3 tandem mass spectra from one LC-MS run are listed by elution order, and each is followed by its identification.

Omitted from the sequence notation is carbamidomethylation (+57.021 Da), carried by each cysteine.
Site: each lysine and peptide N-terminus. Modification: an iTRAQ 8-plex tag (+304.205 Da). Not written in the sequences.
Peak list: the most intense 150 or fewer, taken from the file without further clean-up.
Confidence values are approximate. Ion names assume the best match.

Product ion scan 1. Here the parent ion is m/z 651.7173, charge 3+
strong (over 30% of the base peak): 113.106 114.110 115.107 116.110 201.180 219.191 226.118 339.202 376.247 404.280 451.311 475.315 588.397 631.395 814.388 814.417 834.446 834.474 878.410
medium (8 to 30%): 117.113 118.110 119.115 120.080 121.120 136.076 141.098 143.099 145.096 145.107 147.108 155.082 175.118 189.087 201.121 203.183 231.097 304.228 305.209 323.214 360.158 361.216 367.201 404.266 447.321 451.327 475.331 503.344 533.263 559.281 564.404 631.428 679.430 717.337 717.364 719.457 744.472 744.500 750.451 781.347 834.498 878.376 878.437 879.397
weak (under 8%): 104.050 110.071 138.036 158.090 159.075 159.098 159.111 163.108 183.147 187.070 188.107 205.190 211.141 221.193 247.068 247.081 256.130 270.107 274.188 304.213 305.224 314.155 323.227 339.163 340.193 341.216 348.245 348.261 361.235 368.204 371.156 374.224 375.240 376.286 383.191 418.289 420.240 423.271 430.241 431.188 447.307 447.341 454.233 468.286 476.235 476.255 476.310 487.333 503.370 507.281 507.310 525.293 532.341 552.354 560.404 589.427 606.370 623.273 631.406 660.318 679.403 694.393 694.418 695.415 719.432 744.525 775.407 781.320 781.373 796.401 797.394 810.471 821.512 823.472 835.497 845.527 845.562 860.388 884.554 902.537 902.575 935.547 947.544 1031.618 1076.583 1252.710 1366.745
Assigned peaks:
mz,ion
451.31,y1+ +K
564.40,y2+ +L
679.43,y3+ +D
750.45,y4+ +A
821.51,y5+ +A
404.28,b1+ +V
503.34,b2+ +V
631.41,b3+ +Q
744.50,b4+ +L
845.53,b5+ +T
902.58,b6+ +G
1031.62,b7+ +E
274.19,y2-NH3++
884.55,b6-H2O+
376.29,a1+
305.21,intact tag
113.11,tag reporter
114.11,tag reporter
115.11,tag reporter
116.11,tag reporter
117.11,tag reporter
118.11,tag reporter
119.12,tag reporter
121.12,tag reporter
Sequences that fit:
1. VVQLTGETAADLK, 90%
Error: -5.3 ppm | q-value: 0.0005 | Measured neutral mass: 1952.130 Da

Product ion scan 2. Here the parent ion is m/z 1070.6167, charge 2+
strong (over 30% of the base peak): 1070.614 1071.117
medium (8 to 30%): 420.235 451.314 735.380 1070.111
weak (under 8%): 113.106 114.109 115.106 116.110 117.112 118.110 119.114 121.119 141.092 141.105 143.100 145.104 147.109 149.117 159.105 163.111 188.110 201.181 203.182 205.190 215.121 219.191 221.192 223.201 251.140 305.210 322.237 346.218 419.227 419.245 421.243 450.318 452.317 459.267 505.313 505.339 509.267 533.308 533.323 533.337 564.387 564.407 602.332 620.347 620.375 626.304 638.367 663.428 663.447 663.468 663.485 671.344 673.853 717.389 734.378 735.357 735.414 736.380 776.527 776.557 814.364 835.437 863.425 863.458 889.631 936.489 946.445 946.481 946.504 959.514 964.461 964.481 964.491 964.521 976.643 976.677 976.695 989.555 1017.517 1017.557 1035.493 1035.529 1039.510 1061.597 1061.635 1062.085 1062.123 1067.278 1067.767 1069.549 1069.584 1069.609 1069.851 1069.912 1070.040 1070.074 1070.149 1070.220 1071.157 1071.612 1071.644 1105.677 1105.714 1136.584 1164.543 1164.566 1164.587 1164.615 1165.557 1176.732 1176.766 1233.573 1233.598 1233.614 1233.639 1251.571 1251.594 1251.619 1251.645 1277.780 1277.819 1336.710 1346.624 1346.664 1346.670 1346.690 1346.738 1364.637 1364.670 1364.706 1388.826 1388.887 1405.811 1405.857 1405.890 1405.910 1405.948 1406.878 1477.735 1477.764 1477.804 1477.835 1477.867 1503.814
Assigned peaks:
mz,ion
451.31,y1+ +K
564.41,y2+ +L
663.47,y3+ +V
776.56,y4+ +L
889.63,y5+ +L
976.68,y6+ +S
1105.71,y7+ +E
1176.77,y8+ +A
1277.78,y9+ +T
1405.86,y10+ +Q
420.24,b1+ +D
533.32,b2+ +I
620.35,b3+ +S
735.38,b4+ +D
863.43,b5+ +Q
964.49,b6+ +T
1035.53,b7+ +A
1164.57,b8+ +E
1251.59,b9+ +S
1364.67,b10+ +L
1477.76,b11+ +L
1388.83,y10-NH3+
602.33,b3-H2O+
946.48,b6-H2O+
1017.52,b7-H2O+
1233.60,b9-H2O+
1346.67,b10-H2O+
936.49,a6+
1061.60,parent-H2O++
1062.12,parent-NH3++
1070.61,parent++
305.21,intact tag
113.11,tag reporter
114.11,tag reporter
115.11,tag reporter
116.11,tag reporter
117.11,tag reporter
118.11,tag reporter
119.11,tag reporter
121.12,tag reporter
452.32,y1+ iso1
736.38,b4+ iso1
1071.12,parent++ iso1
1071.61,parent++ iso2
Sequences that fit:
1. DISDQTAESLLVLK, 99%
Error: -2.8 ppm | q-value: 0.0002 | Species: Arachis hypogaea | Measured neutral mass: 2139.219 Da

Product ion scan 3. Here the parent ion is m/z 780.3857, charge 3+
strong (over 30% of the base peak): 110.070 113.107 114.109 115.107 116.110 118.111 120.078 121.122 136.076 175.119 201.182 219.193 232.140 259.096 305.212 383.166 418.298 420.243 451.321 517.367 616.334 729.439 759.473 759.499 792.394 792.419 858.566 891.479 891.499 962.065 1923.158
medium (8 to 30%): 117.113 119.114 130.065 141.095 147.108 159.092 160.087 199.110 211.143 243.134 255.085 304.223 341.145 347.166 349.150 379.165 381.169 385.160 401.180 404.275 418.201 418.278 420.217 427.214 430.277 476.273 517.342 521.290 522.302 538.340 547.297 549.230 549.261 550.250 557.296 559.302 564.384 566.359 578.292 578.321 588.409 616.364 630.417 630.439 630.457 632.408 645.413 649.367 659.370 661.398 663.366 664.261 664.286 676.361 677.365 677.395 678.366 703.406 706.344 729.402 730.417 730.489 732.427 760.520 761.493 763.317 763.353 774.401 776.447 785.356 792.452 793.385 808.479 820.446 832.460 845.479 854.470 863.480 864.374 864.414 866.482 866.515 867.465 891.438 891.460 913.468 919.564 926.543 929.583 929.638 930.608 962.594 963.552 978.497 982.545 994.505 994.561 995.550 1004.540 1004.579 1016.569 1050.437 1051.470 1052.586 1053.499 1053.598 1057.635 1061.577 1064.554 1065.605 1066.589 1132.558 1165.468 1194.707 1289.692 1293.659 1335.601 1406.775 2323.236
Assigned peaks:
mz,ion
175.12,y1+ +R
232.14,y2+ +G
347.17,y3+ +D
418.20,y4+ +A
664.26,y6+ +DM
763.35,y7+ +V
864.37,y8+ +T
1335.60,y12+
420.24,b1+ +D
521.29,b2+ +T
677.37,b4+ +GV
792.39,b5+ +D
891.48,b6+ +V
1004.54,b7+ +I
1061.58,b8+ +G
1289.69,b10+ +LD
401.18,y4-NH3+
659.37,b4-H2O+
774.40,b5-H2O+
863.48,a6+
159.09,imm(W)
305.21,intact tag
113.11,tag reporter
114.11,tag reporter
115.11,tag reporter
116.11,tag reporter
117.11,tag reporter
118.11,tag reporter
119.11,tag reporter
121.12,tag reporter
Sequences that fit:
1. DTGVDVIGLDWTVDMADGR, 99%
Error: -2.8 ppm | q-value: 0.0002 | Measured neutral mass: 2338.135 Da

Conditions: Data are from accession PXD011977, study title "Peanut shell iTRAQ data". The specimen is from Arachis hypogaea. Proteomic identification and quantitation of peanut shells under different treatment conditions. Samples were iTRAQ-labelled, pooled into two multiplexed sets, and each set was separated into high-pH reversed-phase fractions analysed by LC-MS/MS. The sample: run type: fraction series; material: shell; extract: high-pH reversed-phase peptide fraction; itraq channels: mixed treatment conditions. Digestion of the proteins employed trypsin. Instrument | TripleTOF 5600.